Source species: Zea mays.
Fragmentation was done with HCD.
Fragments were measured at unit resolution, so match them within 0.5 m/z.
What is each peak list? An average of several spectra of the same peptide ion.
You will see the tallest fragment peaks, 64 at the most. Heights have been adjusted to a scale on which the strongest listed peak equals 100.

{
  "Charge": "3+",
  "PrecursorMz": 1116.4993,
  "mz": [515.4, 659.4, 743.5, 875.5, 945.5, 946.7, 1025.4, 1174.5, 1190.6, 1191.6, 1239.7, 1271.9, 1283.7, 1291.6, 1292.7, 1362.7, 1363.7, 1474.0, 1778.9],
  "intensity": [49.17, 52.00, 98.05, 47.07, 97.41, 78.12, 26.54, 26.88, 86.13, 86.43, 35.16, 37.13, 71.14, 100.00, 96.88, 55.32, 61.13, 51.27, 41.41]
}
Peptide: LQC(cam)C(cam)LLMN(deam)GLVHEASEEATMNAMNDELPR
Match confidence: long shot, 35%
Close rivals: LQC(cam)C(cam)LLMNGLVHEASEEATMN(deam)AMNDELPR - long shot, 30%; LQC(cam)C(cam)LLMNGLVHEASEEATMNAMN(deam)DELPR - long shot, 20%; LQ(deam)C(cam)C(cam)LLMNGLVHEASEEATMNAMNDELPR - long shot, 5%
The doubt is over which residue is modified.
Fragment matches for the first candidate: y6+ 743.5, y8+ 945.5, y10+ 1190.6, y11+ 1291.6, y11+ 13C 1292.7, y12+ 1362.7, y26++ 1474.0, y16+ 1778.9